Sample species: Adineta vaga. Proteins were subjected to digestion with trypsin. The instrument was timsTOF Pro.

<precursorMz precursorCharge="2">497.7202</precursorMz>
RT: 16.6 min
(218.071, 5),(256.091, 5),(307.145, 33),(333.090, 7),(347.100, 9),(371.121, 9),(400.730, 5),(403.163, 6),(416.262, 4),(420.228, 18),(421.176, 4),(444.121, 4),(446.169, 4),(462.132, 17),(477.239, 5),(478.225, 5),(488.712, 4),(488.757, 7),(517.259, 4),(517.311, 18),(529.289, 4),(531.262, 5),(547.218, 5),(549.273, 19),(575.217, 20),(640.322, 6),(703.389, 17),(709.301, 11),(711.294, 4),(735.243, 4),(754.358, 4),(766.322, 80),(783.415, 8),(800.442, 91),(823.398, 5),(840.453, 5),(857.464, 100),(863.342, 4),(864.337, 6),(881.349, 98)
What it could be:
1) LDGC(+57.02)EIC(+57.02)K, 0.99
Mods: carbamidomethylation on C4 and carbamidomethylation on C7; Precursor mass error: -0.1 ppm; Bonds covered: 6 of 7; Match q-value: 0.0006; Residues whose order the peaks leave open: C7-K8
Interpreted peaks:
881.35 → y7
766.32 → y6
307.15 → y2
575.22 → b5
549.27 → y4
420.23 → y3
462.13 → internal DGC(+57.02)E
709.30 → y5
347.10 → internal GC(+57.02)E
403.16 → internal C(+57.02)EI
547.22 → a5
531.26 → y4-H2O
446.17 → b4
863.34 → y7-H2O
488.71 → prec-H2O(2+)